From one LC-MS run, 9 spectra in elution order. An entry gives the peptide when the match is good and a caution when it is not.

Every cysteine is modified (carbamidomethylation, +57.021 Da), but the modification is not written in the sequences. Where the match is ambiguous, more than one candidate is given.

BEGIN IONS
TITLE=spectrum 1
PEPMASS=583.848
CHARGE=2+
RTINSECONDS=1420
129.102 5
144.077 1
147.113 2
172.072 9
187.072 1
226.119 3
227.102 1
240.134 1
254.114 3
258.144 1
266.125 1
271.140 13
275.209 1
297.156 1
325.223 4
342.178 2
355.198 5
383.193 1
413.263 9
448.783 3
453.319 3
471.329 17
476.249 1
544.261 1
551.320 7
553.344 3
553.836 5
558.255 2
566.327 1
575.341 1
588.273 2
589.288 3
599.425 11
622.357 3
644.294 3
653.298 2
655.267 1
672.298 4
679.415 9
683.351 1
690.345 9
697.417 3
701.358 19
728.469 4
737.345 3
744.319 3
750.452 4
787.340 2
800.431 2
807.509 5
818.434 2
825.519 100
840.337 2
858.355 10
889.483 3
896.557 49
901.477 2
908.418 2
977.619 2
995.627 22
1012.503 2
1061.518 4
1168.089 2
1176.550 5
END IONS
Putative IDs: {"[Carbamyl]-QVAPEKPVKK": "90%"}
Molecular formula: C52H91N15O15
From protein: Activated RNA polymerase II transcriptional coactivator p15 (SUB1, P53999)
Order not shown by the fragments: P7-V8
Peak annotations: y1-18 129.102, a1 144.077, y1 147.113, b1 172.072, int(PE) 227.102, int(EK-18) 240.134, b2-17 254.114, int(EK) 258.144, b2 271.140, y2 275.209, int(KPV) 325.223, b3 342.178, int(PEK) 355.198, y7(2+) 413.263, y8(2+) 448.783, y4-18 453.319, y4 471.329, int(PEKPV) 551.320, p-17(2+) 575.341, y5 599.425, int(PEKPVK) 679.415, y6 728.469, y7-18 807.509, y7 825.519, y8 896.557, y9-18 977.619, y9 995.627

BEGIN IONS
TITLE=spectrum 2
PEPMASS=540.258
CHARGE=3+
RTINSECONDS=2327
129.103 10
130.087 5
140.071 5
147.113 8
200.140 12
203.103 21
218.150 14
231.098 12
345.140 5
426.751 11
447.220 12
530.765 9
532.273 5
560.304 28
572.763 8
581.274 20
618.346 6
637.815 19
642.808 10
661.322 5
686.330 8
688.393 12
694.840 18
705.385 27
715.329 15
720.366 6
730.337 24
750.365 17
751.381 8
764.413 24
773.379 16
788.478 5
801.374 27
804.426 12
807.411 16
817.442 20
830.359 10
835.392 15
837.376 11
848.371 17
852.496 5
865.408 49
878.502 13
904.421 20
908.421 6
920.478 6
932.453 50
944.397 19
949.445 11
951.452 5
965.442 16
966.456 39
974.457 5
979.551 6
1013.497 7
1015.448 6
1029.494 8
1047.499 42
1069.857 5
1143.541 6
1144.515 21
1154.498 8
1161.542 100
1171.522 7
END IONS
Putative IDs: {"TENLNDDEKLNN[Deamidated]AK": "70%", "TENLNDDEKLN[Deamidated]NAK": "30%"}
Localization is not certain.
From protein: Plastin-2 (LCP1, P13796)
Peak annotations under the best match: y1-18 129.103, y1-17 130.087, y1 147.113, y2-18 200.140, a2 203.103, y2 218.150, b2 231.098, b3 345.140, y4 447.220, y5 560.304, y10-17(2+) 572.763, y10(2+) 581.274, y11(2+) 637.815, y12-17(2+) 686.330, y6 688.393, y12(2+) 694.840, y7 817.442, y9-18 1029.494, y9 1047.499, y10-18 1143.541, y10-17 1144.515, y10 1161.542

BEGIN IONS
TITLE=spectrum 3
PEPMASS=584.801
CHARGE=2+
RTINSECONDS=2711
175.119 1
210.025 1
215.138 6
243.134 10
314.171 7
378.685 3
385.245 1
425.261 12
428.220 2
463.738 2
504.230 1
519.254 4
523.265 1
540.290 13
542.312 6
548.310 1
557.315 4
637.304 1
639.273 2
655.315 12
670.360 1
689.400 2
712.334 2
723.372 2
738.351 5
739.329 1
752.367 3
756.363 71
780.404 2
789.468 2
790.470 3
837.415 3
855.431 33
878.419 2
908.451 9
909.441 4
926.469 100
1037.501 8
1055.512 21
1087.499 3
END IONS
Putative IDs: {"LQ[Deamidated]AVTDDHIR": "99%"}
Molecular formula: C49H81N15O18
From protein: Flavin reductase (NADPH) (BLVRB, P30043)
Order not shown by the fragments: H8-I9
Peak annotations: y1 175.119, a2 215.138, b2 243.134, b3 314.171, y6(2+) 378.685, y3 425.261, y7(2+) 428.220, y8(2+) 463.738, y9-18(2+) 519.254, y4-17 523.265, y4 540.290, y5-18 637.304, y5 655.315, y6-18 738.351, y6 756.363, y7-18 837.415, y7 855.431, y8-18 908.451, y8-17 909.441, y8 926.469, y9-18 1037.501, y9 1055.512

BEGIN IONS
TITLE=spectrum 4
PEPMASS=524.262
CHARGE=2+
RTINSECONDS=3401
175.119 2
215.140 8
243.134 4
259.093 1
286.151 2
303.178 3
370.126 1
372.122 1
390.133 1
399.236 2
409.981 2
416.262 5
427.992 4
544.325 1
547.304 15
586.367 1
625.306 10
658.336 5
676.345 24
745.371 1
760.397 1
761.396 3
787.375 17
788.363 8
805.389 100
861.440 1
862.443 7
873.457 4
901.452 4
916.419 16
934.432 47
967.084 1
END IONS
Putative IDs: {"LQ[Deamidated]EEMLQR": "99%"}
Molecular formula: C43H74N12O16S
From protein: Vimentin (VIM, P08670)
Order not shown by the fragments: none
Peak annotations: y1 175.119, a2 215.140, b2 243.134, int(Q[Deamidated]E) 259.093, y2-17 286.151, y2 303.178, int(EEM-18) 372.122, int(EEM) 390.133, y3-17 399.236, y3 416.262, y4 547.304, y5-18 658.336, y5 676.345, y6-18 787.375, y6-17 788.363, y6 805.389, y7-18 916.419, y7 934.432

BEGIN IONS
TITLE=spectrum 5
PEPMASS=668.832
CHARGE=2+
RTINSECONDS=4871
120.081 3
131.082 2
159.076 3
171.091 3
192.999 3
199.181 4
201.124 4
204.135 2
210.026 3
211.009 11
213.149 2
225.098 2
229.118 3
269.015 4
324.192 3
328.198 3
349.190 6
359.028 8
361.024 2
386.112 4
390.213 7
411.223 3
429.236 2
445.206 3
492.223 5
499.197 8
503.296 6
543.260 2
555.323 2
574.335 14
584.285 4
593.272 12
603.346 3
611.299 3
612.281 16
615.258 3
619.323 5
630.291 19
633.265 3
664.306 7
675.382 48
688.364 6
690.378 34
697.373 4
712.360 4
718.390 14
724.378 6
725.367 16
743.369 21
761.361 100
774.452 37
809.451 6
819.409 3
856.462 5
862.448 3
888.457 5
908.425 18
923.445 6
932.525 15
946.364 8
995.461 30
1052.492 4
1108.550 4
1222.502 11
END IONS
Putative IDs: {"LN[Deamidated]ISFPATGCQK": "99%"}
Molecular formula: C58H93N15O19S
From protein: Small ribosomal subunit protein eS6 (RPS6, P62753)
Order not shown by the fragments: G9-K12
Peak annotations: immonium F 120.081, a2 201.124, b2 229.118, b3-18 324.192, b4-18 411.223, b4 429.236, y4 492.223, y5 593.272, y11(2+) 612.281, int(PATGCQ) 615.258, y6 664.306, y7 761.361, y8 908.425, y9 995.461, y10 1108.550

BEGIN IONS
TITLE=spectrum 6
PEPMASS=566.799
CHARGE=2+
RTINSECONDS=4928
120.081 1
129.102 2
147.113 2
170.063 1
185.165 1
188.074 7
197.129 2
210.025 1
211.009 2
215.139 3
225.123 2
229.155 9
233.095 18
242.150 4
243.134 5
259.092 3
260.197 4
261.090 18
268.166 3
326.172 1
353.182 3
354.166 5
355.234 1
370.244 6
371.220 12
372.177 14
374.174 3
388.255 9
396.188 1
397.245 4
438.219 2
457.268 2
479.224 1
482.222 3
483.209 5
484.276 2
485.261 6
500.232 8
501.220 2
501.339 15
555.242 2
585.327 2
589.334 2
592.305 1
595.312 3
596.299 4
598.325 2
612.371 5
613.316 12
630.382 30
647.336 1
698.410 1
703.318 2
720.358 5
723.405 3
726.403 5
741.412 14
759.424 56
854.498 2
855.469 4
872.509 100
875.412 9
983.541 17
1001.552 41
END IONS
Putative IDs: {"MELQ[Deamidated]EIQLK": "85%", "MEIQ[Deamidated]EIQLK": "15%"}
Leucine and isoleucine cannot be told apart here.
Molecular formula: C49H85N11O17S
Order not shown by the fragments: none
Peak annotations under the best match: y1-18 129.102, y1 147.113, int(EL-28) 215.139, int(EL-18) 225.123, a2 233.095, int(IQ) 242.150, int(EL) 243.134, int(Q[Deamidated]E) 259.092, y2 260.197, b2 261.090, int(ELQ[Deamidated]-18) 354.166, int(IQL) 355.234, y3-18 370.244, int(ELQ[Deamidated]) 372.177, b3 374.174, y3 388.255, int(EIQL) 484.276, int(LQ[Deamidated]EI) 485.261, int(Q[Deamidated]EIQ) 500.232, int(ELQ[Deamidated]E) 501.220, y4 501.339, y5-18 612.371, y5 630.382, y6-18 741.412, y6 759.424, y7-18 854.498, y7 872.509, y8-18 983.541, y8 1001.552

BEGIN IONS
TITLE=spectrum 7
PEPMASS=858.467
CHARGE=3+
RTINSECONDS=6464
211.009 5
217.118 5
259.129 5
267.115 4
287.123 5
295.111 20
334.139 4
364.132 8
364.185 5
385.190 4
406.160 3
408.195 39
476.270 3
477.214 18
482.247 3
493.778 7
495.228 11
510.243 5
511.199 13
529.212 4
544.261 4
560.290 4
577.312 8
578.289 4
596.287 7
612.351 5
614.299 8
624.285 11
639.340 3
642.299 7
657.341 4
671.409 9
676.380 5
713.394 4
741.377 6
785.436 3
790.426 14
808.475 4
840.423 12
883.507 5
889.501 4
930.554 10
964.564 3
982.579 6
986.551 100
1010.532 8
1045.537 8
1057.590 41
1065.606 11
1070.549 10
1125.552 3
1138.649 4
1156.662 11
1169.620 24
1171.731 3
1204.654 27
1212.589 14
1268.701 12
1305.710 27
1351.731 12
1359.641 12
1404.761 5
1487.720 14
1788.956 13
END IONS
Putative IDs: unidentified

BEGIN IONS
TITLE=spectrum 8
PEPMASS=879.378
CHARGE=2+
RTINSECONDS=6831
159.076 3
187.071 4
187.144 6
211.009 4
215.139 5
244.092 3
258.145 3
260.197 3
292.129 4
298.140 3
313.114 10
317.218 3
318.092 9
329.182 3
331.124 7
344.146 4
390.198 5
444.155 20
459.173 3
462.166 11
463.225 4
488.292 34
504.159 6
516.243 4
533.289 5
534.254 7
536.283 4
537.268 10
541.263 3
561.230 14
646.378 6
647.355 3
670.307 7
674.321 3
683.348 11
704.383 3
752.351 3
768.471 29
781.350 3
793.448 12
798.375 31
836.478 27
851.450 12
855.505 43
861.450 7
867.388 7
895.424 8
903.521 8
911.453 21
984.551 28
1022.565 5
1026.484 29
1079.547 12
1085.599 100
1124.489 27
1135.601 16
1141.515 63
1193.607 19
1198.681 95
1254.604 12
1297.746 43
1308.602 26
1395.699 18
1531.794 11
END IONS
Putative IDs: {"DASDDLDDLNFFNQ[Deamidated]K": "80%", "DASDDLDDLNFFN[Deamidated]QK": "10%", "DASDDLDDLN[Deamidated]FFNQK": "10%"}
Localization is not certain.
From protein: Eukaryotic translation initiation factor 2 subunit 2 (EIF2S2, P20042)
Peak annotations under the best match: a2 159.076, b2 187.071, y2-18 258.145, int(SDD) 318.092, int(DDL) 344.146, y3 390.198, int(DDLD) 459.173, b5 504.159, y4 537.268, y6-17 781.350, y6 798.375, y7 911.453, y8 1026.484, y9-17 1124.489, y9 1141.515, y10 1254.604

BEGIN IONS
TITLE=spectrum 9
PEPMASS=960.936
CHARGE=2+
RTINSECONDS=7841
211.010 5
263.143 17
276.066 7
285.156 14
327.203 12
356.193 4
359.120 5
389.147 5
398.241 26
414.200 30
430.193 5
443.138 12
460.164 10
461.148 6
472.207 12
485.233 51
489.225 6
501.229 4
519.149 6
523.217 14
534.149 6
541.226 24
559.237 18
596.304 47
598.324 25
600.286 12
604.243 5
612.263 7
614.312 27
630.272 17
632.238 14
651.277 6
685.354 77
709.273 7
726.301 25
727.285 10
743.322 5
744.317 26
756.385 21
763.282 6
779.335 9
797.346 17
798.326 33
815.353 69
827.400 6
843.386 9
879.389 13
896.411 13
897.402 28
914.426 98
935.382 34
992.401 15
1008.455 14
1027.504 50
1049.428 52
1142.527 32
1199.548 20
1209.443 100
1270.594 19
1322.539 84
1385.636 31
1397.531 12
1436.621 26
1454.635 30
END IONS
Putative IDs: {"AEGSDVANAVLDGADCIML": "99%"}
Molecular formula: C78H129N21O31S2
From protein: Pyruvate kinase PKM (PKM, P14618)
Order not shown by the fragments: A1-D5, C16-I17, M18-L19
Peak annotations: y2 263.143, int(VAN) 285.156, int(VANA) 356.193, int(DGAD) 359.120, int(DCI) 389.147, int(NAVL) 398.241, b5 460.164, b6-18 541.226, b6 559.237, b7-18 612.263, b7 630.272, y5 651.277, b8-18 726.301, b8-17 727.285, b8 744.317, y7 779.335, b9-18 797.346, b9-17 798.326, b9 815.353, b10-18 896.411, b10-17 897.402, b10 914.426, b11 1027.504, b12 1142.527, b13 1199.548, b14 1270.594, b15 1385.636

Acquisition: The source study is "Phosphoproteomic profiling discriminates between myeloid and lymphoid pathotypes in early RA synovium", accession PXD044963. The biological material was derived from Homo sapiens. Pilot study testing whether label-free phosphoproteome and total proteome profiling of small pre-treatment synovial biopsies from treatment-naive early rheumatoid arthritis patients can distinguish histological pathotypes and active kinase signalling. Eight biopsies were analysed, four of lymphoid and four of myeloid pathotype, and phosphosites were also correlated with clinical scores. Protease for the digest: trypsin. Instrument used: Q Exactive.